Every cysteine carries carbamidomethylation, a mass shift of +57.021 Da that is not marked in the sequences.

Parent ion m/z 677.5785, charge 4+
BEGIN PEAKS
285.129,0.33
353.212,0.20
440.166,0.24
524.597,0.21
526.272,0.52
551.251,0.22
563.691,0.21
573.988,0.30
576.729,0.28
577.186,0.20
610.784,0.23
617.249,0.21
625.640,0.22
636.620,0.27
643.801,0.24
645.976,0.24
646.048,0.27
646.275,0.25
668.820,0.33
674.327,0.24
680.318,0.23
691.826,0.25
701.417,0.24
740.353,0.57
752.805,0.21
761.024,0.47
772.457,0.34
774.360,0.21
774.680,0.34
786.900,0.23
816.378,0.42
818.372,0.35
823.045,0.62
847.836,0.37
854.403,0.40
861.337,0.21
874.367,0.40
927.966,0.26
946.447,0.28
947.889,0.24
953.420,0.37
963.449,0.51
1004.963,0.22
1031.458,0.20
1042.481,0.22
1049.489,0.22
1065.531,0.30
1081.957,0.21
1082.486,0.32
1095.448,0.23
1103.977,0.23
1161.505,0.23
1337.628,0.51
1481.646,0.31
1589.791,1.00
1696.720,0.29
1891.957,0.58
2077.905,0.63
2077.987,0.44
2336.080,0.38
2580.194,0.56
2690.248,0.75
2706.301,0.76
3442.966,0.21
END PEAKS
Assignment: KLEGDASDFHEQIADLQAQIAELK with a calcium ion in place of two protons (+37.947 Da); the site is not settled
Confidence: 0.40
Could also be: something else (0.60)
Neutral mass: 2706.285 Da
Fragment matches:
353.212	b3-H2O
701.417	y6
772.457	y7
816.378	b8
847.836	b15 2+
854.403	b23 3+
946.447	y16 2+
963.449	b9
1082.486	b10-H2O
1589.791	y14-H2O
1891.957	y16

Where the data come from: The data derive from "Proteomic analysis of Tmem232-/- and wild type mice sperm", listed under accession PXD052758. The sample derives from Mus musculus. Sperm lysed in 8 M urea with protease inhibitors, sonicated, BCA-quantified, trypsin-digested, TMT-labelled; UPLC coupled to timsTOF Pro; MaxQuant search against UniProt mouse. Experimental condition: material: sperm from caudal epididymis; time: 8 weeks old; multiplexed genotypes: Tmem232 knockout and wild type. Digestion of the proteins employed trypsin. Source instrument: timsTOF Pro. Where isotope peaks gave a fragment's charge, it was converted to its singly charged m/z.